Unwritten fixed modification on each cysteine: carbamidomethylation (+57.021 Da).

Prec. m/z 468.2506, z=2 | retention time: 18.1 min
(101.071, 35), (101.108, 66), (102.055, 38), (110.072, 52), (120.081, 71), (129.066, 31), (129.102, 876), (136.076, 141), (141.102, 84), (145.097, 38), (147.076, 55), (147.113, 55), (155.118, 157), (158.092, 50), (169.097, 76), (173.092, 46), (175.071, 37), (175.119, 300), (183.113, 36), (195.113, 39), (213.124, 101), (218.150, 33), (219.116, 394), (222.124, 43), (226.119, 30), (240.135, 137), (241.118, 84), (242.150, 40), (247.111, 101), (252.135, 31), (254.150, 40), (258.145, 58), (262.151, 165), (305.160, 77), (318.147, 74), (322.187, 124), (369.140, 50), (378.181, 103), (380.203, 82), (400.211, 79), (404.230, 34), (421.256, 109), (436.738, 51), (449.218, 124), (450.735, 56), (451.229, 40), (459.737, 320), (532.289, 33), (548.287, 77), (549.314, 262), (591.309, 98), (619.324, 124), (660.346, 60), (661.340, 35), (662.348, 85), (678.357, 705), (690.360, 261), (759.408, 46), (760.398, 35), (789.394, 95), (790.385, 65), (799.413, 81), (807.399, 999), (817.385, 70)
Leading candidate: KEEQVFR
Reliability: near certain, 99%
Error: -0.6 ppm
Backbone bonds with an ion: 6 of 6
Protein match: Unconventional myosin-Va (Myo5a, Q99104)
Species: Mus musculus
Peak assignments: 101.071 imm. Q, 101.108 a1, 102.055 imm. E, 120.081 imm. F, 158.092 y1-NH3, 175.119 y1, 240.135 b2-H2O, 241.118 b2-NH3, 258.145 b2, 305.160 y2-NH3, 322.187 y2, 404.230 y3-NH3, 421.256 y3, 459.737 parent-NH3^2, 532.289 y4-NH3, 549.314 y4, 660.346 y5-H2O, 678.357 y5, 789.394 y6-H2O, 807.399 y6
Probably co-isolated: M[+15.9949]VAAVACAK (2+, m/z 468.74): 147.113 y1, 218.150 y2, 247.111 b2, 318.147 b3, 378.181 y3, 449.218 y4, 548.287 y5, 619.324 y6, 690.360 y7

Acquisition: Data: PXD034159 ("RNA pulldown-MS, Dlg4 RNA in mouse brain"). Sample: Mus musculus. Sample conditions: material: brain lysate; extract: RNA pulldown eluate (biotin elution). Protease used: trypsin. The instrument was Q Exactive HF.